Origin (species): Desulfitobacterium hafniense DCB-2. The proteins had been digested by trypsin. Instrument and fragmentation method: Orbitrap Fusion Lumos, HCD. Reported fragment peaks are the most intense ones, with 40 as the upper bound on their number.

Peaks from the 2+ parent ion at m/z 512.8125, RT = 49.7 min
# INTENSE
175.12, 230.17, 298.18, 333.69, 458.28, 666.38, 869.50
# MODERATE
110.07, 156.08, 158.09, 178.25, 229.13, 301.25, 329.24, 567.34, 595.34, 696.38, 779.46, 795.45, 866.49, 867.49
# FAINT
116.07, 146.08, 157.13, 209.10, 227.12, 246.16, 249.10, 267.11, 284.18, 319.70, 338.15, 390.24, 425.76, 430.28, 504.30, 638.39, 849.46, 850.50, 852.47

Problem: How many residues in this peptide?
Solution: 7 residues in total.

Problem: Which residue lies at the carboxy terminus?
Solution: That is arginine (R).

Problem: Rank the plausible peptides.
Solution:
1) (+229.16)-VEHALAR	99%

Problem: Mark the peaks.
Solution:
175.12,y1+
246.16,y2+
430.28,y4+
567.34,y5+
696.38,y6+
329.24,b1+
458.28,b2+
595.34,b3+
666.38,b4+
333.69,b4++
779.46,b5+
390.24,b5++
850.50,b6+
425.76,b6++
158.09,y1-NH3+
229.13,y2-NH3+
301.25,a1+
638.39,a4+
504.30,precursor-NH3++
209.10,HA internal
249.10,EH-H2O internal
267.11,EH internal
338.15,EHA internal
110.07,immonium H
230.17,tag ion

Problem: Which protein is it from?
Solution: ABC transporter ATP-binding protein (Dhaf_2604, B8FVC2), residues 127 to 133.

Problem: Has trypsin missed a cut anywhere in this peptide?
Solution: No.